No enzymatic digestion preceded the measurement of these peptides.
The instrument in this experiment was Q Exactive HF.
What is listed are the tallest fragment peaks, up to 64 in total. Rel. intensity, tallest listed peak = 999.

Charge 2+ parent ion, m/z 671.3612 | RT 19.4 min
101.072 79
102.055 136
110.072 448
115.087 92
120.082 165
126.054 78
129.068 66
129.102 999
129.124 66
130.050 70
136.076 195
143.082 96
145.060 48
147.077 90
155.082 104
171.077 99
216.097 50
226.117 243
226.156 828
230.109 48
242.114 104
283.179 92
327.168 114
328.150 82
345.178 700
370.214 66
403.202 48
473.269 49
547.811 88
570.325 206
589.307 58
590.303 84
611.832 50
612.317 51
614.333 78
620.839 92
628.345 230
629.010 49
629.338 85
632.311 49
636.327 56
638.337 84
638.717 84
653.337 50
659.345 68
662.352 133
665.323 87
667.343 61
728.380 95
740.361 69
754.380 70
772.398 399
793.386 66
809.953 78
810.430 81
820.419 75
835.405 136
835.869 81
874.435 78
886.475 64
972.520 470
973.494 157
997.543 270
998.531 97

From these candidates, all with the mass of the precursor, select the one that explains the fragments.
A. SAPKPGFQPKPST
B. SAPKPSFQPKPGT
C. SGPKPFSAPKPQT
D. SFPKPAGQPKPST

It is C, SGPKPFSAPKPQT. Matched b and y ion counts: 1 for A, 1 for B, 13 for C and 2 for D.

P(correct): 0.99
Interpreted peaks: 345.178 (y3), 473.269 (y4), 570.325 (y5), 728.380 (y7), 972.520 (y9), 145.060 (b2), 242.114 (b3), 370.214 (b4), 614.333 (b6), 772.398 (b8), 997.543 (b10), 547.811 (b11++), 611.832 (b12++), 102.055 (y1-H2O), 327.168 (y3-H2O), 328.150 (y3-NH3), 754.380 (b8-H2O), 662.352 (parent-H2O++), 283.179 (int. GPK), 628.345 (int. PKPFSA), 101.072 (immonium Q), 120.082 (immonium F)